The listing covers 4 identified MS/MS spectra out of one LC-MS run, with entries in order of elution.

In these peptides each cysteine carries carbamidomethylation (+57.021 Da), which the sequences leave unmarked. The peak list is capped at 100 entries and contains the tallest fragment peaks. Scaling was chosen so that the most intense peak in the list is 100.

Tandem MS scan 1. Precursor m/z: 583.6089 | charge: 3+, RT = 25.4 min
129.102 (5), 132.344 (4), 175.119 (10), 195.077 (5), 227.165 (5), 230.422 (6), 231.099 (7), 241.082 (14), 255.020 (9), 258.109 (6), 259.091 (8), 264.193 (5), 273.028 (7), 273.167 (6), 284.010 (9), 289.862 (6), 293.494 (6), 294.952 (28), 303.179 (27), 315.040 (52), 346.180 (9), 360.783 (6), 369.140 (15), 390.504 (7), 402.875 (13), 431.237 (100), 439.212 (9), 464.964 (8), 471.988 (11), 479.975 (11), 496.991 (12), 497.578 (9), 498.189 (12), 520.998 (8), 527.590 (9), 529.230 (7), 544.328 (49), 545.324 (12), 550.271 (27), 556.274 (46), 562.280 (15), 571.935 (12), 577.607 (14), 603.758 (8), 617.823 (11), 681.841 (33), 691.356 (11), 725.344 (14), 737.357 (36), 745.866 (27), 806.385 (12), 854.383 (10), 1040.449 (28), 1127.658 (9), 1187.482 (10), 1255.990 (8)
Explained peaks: 175.119 y1 | 303.179 y2 | 431.237 y3 | 544.328 y4 | 691.356 y5 | 346.180 y5 2+ | 806.385 y6 | 439.212 y7 2+ | 681.841 y11 2+ | 745.866 y12 2+ | 497.578 y12 3+ | 259.091 b2 | 737.357 y12-NH3 2+ | 241.082 b2-H2O | 369.140 b3-H2O | 498.189 b4-H2O | 725.344 b6-H2O | 854.383 b7-H2O | 1040.449 b9-H2O | 1187.482 b10-H2O | 231.099 a2 | 562.280 parent-CH4SO 3+ | 577.607 parent-H2O 3+ | 258.109 internal EQ
Candidate: EEQEKVEADM[Oxidation]IQQR
Match confidence: 99%
Chemical formula: C70H117N21O29S; Explained intensity: 56%; Bonds covered: 9 of 13; Taxon: Homo sapiens

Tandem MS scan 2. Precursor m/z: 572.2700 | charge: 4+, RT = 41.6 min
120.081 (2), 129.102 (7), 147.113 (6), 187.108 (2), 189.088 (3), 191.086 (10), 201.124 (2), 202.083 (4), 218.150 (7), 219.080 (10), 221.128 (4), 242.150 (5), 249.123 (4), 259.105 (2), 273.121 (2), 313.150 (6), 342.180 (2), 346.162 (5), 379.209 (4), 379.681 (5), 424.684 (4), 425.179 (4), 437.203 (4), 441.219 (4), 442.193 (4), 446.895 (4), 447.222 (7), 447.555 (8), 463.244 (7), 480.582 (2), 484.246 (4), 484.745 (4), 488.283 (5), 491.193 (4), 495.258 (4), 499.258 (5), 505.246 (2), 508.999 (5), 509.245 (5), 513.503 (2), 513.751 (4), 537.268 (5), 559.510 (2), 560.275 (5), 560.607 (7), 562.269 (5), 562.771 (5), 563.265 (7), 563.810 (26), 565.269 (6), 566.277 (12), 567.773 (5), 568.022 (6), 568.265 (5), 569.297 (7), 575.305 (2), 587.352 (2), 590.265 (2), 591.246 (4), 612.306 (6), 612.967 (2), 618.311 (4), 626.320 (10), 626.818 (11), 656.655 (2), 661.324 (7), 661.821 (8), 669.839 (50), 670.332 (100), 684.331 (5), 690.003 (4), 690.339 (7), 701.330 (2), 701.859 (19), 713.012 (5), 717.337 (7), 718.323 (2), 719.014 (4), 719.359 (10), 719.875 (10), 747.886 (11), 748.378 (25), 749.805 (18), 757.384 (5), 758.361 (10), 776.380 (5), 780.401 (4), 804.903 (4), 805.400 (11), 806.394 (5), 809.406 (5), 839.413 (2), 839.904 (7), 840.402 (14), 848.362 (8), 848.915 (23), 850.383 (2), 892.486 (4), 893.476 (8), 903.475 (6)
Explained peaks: 379.209 y3 | 717.337 y6 | 484.246 y8 2+ | 569.297 y10 2+ | 626.818 y11 2+ | 670.332 y12 2+ | 447.222 y12 3+ | 719.875 y13 2+ | 748.378 y14 2+ | 499.258 y14 3+ | 805.400 y15 2+ | 537.268 y15 3+ | 848.915 y16 2+ | 566.277 y16 3+ | 618.311 y18 3+ | 690.003 y20 3+ | 719.014 y21 3+ | 219.080 b2 | 491.193 b5 | 590.265 b6 | 848.362 b9 | 562.269 y5-H2O | 563.265 y5-NH3 | 661.324 y12-H2O 2+ | 661.821 y12-NH3 2+ | 839.904 y16-H2O 2+ | 840.402 y16-NH3 2+ | 776.380 b16-H2O 2+ | 191.086 a2 | 567.773 parent-H2O 4+ | 568.022 parent-NH3 4+ | 187.108 internal VS | 189.088 internal ST | 202.083 internal SN | 259.105 internal SNG | 273.121 internal TNG | 120.081 immonium F | 447.555 y12 3+ isotope | 484.745 y8 2+ isotope | 690.339 y20 3+ isotope
Candidate: MSTNGVSNGVSN[Deamidated]GLHLHSNGFR
Match confidence: 85%
Also possible: anything else (15%)
Chemical formula: C94H148N32O33S; Explained intensity: 50%; Bonds covered: 14 of 21; Taxon: Homo sapiens

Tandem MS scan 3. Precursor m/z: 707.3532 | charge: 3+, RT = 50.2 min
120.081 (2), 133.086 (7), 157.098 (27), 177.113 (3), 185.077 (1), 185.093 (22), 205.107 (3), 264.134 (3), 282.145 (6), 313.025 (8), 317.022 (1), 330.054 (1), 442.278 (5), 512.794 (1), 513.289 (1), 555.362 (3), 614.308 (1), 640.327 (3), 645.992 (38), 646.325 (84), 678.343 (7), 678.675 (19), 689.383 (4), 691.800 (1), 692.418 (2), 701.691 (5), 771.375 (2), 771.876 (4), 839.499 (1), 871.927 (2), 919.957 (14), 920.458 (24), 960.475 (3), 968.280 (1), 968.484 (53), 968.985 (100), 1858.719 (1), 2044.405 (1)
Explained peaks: 442.278 y4 | 555.362 y5 | 692.418 y6 | 512.794 y9 2+ | 771.375 y14 2+ | 919.957 y17 2+ | 968.484 y18 2+ | 645.992 y18 3+ | 678.343 y19 3+ | 185.093 b2 | 282.145 b3 | 640.327 y12-H2O 2+ | 264.134 b3-H2O | 157.098 a2 | 120.081 immonium F | 646.325 y18 3+ isotope | 920.458 y17 2+ isotope | 968.985 y18 2+ isotope
Candidate: SPPPTVDESADNAFHLGPLR
Match confidence: 90%
Chemical formula: C93H142N26O31; Explained intensity: 85%; Bonds covered: 8 of 19; Taxon: Homo sapiens

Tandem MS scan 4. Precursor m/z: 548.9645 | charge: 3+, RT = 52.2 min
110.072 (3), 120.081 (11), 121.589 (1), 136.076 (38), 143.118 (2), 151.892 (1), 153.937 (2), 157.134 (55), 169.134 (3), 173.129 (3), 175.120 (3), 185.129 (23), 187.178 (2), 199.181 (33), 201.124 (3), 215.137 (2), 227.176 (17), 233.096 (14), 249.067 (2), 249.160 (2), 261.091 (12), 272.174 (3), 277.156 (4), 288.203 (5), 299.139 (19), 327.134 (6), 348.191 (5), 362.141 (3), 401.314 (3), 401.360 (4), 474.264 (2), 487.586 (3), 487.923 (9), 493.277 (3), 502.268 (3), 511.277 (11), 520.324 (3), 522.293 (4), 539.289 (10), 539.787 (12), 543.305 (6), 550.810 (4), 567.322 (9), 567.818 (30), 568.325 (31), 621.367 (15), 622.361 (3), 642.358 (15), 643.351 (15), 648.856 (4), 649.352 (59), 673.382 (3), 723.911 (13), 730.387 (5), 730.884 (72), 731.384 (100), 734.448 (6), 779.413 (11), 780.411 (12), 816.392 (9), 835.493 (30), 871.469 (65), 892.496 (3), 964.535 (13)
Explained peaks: 175.120 y1 | 288.203 y2 | 642.358 y5 | 779.413 y6 | 892.496 y7 | 511.277 y8 2+ | 567.818 y9 2+ | 649.352 y10 2+ | 730.884 y11 2+ | 185.129 b2 | 348.191 b3 | 502.268 b8 2+ | 157.134 a2 | 493.277 internal LQ[Deamidated]IH | 110.072 immonium H | 136.076 immonium Y | 568.325 y9 2+ isotope | 731.384 y11 2+ isotope
Candidate: ALYYLQ[Deamidated]IHPQELR
Match confidence: 98%
Chemical formula: C77H117N19O21; Explained intensity: 53%; Bonds covered: 9 of 12; Taxon: Homo sapiens

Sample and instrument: Sample organism: Homo sapiens. The digestion used trypsin. Spectra were acquired by HCD fragmentation.